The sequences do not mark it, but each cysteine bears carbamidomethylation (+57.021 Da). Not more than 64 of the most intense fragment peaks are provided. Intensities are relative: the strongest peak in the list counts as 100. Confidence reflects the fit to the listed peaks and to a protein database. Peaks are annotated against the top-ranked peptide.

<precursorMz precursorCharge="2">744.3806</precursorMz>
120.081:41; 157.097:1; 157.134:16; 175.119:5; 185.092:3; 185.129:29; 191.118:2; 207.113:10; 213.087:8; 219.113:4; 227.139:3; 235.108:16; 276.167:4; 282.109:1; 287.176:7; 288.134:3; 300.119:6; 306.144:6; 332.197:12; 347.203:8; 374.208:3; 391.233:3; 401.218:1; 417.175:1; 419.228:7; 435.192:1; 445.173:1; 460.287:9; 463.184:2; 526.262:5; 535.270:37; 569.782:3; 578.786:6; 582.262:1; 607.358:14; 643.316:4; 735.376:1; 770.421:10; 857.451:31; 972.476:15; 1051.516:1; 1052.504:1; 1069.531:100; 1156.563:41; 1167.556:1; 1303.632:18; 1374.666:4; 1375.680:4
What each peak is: y1 +R (175.119), y2 +T (276.167), y3 +A (347.203), y4 +L (460.287), y5 +F (607.358), y6 +Y (770.421), y7 +S (857.451), y8 +D (972.476), y9 +P (1069.531), y9²⁺ (535.270), y10 +S (1156.563), y10²⁺ (578.786), y11 +F (1303.632), y12 +A (1374.666), b2 +LA (185.129), b3 +F (332.197), b4 +S (419.228), y9-H2O (1051.516), y9-NH3 (1052.504), y9-H2O²⁺ (526.262), y10-H2O²⁺ (569.782), y11-H2O²⁺ (643.316), b4-H2O (401.218), a2 (157.134), a4 (391.233), precursor-H2O²⁺ (735.376), int. SP-CO (157.097), int. SP (185.092), int. AF-CO (191.118), int. FS-CO (207.113), int. PD (213.087), int. AF (219.113), int. FS (235.108), int. SPD-H2O (282.109), int. AFS-H2O (288.134), int. SPD (300.119), int. AFS (306.144), int. PDSY (463.184), imm F (120.081), y12 isotope (1375.680)
ID: LAFSPDSYFLATR
Confidence: 99%
Formula: C70H102N16O20 | Mass error: +0.7 ppm

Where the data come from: Sample species: Homo sapiens. Ion dissociation was performed by HCD.